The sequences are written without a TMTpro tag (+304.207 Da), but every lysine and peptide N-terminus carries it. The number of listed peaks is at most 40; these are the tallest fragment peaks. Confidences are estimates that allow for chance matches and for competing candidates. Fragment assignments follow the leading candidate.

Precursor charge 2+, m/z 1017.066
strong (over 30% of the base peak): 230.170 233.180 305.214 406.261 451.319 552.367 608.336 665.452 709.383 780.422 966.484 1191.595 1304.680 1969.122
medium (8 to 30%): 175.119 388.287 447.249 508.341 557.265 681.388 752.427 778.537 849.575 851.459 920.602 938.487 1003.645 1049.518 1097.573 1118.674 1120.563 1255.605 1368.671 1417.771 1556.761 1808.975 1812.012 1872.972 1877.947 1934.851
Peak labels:
m/z 305.21: tag ion
m/z 406.26: b1
m/z 451.32: y1
m/z 552.37: y2
m/z 608.34: b2
m/z 665.45: y3
m/z 681.39: a3
m/z 709.38: b3
m/z 752.43: a4
m/z 778.54: y4
m/z 780.42: b4
m/z 849.58: y5
m/z 851.46: b5
m/z 920.60: y6
m/z 938.49: a6
m/z 966.48: b6
m/z 1003.65: y7-CH4SO
m/z 1049.52: b7-CH4SO
m/z 1118.67: y8-CH4SO
m/z 1120.56: b8-CH4SO
m/z 1191.60: b9-CH4SO
m/z 1255.61: b9
m/z 1304.68: b10-CH4SO
m/z 1368.67: b10
m/z 1417.77: b11-CH4SO
Best match: TW(+15.99)TAADM(+15.99)AALITK
Assignment confidence: 90%
Modifications: oxidation on W2 and oxidation on M7
Elemental formula: C78[13C]14H151N17[15N]4O27S
Monoisotopic mass: 2032.1160 Da
Explained intensity: 68%
Backbone bonds with an ion: 12 of 12
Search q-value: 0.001
Stretches of unproven order: none

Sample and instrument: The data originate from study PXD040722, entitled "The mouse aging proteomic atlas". The sample under study is from Mus musculus. enzyme=trypsin. Measurements were performed with Orbitrap Fusion Lumos as the instrument.